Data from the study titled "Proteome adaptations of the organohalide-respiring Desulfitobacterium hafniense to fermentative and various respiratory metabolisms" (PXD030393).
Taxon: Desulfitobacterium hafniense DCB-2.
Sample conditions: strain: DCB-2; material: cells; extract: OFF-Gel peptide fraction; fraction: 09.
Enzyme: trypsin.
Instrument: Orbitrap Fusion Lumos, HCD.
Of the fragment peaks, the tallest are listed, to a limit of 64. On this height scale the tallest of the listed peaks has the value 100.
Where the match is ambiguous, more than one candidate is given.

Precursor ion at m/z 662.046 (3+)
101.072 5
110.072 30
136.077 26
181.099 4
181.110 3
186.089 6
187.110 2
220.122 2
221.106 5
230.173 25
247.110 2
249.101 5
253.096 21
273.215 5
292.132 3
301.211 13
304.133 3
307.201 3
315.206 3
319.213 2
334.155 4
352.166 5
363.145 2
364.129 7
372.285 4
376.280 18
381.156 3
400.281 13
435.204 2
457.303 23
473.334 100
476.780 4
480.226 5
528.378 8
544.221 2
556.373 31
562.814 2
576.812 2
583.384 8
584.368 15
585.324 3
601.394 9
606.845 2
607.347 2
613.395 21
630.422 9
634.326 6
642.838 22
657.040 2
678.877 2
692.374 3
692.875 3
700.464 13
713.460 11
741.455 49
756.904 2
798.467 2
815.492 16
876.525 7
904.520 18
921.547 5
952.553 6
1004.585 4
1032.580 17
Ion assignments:
376.280 y1 +K(tmt)
473.334 y2 +P
601.394 y3 +Q
700.464 y4 +V
815.492 y5 +D
952.553 y6 +H
476.780 y6++
301.211 b1 +(tmt)-A
400.281 b2 +V
457.303 b3 +G
556.373 b4 +V
613.395 b5 +G
741.455 b6 +Q
904.520 b7 +Y
1032.580 b8 +Q
585.324 b9++ +H
642.838 b10++ +D
692.374 b11++ +V
583.384 y3-H2O
584.368 y3-NH3
798.467 y5-NH3
576.812 b9-NH3++
634.326 b10-NH3++
273.215 a1
372.285 a2
528.378 a4
713.460 a6
876.525 a7
1004.585 a8
186.089 int GQ
253.096 int HD
292.132 int QY
352.166 int HDV
381.156 int QHD
480.226 int QHDV
544.221 int YQHD
101.072 imm(Q)
110.072 imm(H)
136.077 imm(Y)
230.173 tag ion
692.875 b11++ M+1
Proposed sequence: (tmt)-AVGVGQYQHDVQPK(tmt) (confident, 99%)
Modifications: a TMT 6/10/11-plex tag on the N-terminus and a TMT 6/10/11-plex tag on K14
Calculated mass: 1983.0944 Da
Intensity explained: 89%
Bonds covered: 13 of 13
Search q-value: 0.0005
Protein: RNA binding S1 domain protein (Dhaf_1388, B8G2C6)
Location: 450-463
Protein's organism: Desulfitobacterium hafniense
Precursor neutral mass: 1983.116 Da